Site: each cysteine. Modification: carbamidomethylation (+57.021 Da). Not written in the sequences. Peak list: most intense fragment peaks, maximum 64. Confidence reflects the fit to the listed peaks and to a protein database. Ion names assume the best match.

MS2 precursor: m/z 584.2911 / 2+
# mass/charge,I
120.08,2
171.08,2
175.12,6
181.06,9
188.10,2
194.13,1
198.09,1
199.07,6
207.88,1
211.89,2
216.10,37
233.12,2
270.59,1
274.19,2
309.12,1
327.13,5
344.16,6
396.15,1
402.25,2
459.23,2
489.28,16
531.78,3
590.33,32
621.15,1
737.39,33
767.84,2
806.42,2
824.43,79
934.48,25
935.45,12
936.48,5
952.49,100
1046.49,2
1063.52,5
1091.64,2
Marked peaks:
120.08 → imm(F)
175.12 → y_1
188.10 → a_2
198.09 → b_2-H2O
199.07 → b_2-NH3
216.10 → b_2
274.19 → y_2
327.13 → b_3-NH3
344.16 → b_3
402.25 → y_3
489.28 → y_4
590.33 → y_5
737.39 → y_6
806.42 → y_7-H2O
824.43 → y_7
934.48 → y_8-H2O
935.45 → y_8-NH3
952.49 → y_8
1063.52 → y_9-NH3
Ranked matches:
  SQQSFTSQVR (0.99)
Mods: none
Elemental formula: C48H78N16O18
Theoretical neutral mass: 1166.5680 Da
Share of listed intensity explained: 91%
Backbone bonds with an ion: 8 of 9
Taxon: Trichoplusia ni
Neutral mass: 1166.568 Da

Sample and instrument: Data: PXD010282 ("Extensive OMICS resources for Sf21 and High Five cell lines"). The study's record names Spodoptera frugiperda and Trichoplusia ni. Conditions of this sample: strain: High Five; material: cells; extract: tryptic peptides, high pH reversed-phase prefractionated; method: MaxQuant Andromeda peak list, HCD FTMS. The digestion used trypsin. Peaks come from MaxQuant's processed lists, in which most multiply charged fragments are given as 1+.